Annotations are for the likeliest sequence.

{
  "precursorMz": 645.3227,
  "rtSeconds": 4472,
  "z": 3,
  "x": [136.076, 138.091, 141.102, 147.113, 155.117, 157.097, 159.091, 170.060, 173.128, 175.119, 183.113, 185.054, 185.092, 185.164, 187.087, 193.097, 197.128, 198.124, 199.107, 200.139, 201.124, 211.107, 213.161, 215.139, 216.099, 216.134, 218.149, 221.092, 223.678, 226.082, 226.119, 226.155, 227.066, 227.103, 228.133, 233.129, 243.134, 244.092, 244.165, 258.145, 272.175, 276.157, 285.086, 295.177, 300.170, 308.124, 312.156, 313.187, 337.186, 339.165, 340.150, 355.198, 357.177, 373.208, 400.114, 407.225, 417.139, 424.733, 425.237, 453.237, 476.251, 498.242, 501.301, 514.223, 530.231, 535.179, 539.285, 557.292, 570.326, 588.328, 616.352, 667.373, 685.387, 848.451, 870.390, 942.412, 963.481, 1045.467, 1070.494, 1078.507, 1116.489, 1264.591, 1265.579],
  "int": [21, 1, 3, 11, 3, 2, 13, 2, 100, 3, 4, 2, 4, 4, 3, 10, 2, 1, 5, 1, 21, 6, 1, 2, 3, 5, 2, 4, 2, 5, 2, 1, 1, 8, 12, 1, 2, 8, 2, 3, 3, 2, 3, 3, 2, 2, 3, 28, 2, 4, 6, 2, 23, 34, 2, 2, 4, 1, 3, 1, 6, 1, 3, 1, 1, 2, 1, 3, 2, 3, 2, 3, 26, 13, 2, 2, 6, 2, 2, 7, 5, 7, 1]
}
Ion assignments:
136.076  imm. Y
147.113  y1
157.097  int(PS-CO)
159.091  imm. W
173.128  a2
183.113  b2-H2O
185.092  int(PS)
185.164  int(VL-CO)
198.124  int(SK-H2O)
199.107  int(PE-CO)
200.139  int(LN-CO)
201.124  b2
213.161  int(VL)
215.139  int(EL-CO)
216.099  int(NE-CO)
216.134  int(SK)
226.082  int(NE-H2O)
226.155  int(KP)
227.103  int(PE)
228.133  int(LN)
243.134  int(EL)
244.092  int(NE)
258.145  y2-H2O
272.175  int(LW-CO)
276.157  y2
295.177  int(PSK-H2O)
300.170  int(LW)
313.187  int(PSK)
339.165  int(LNE-H2O)
355.198  y3-H2O
357.177  int(LNE)
373.208  y3
417.139  int(WDD)
424.733  y7^2
476.251  int(YPSK)
501.301  y4
539.285  b5-H2O
557.292  b5
570.326  y5-H2O
588.328  y5
667.373  y6-H2O
685.387  y6
848.451  y7
963.481  y8
1078.507  y9
1264.591  y10
Likeliest peptide: TVLNELWDDYPSKPEK (confident, 99%)
Formula: C88H132N20O29
Monoisotopic mass: 1932.9469 Da
Matched intensity: 81%
Backbone bonds with an ion: 12 of 15
Observed mass: 1932.946 Da

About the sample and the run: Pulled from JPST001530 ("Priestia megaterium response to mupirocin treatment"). The specimen is from Priestia megaterium NBRC 15308 = ATCC 14581. Proteomic analysis of Priestia megaterium cells on a Q Exactive mass spectrometer. Conditions of this sample: strain: NBRC 15308 (ATCC 14581). The protein sample was treated with trypsin for digestion. The mass spectrometer used for acquisition was Q Exactive.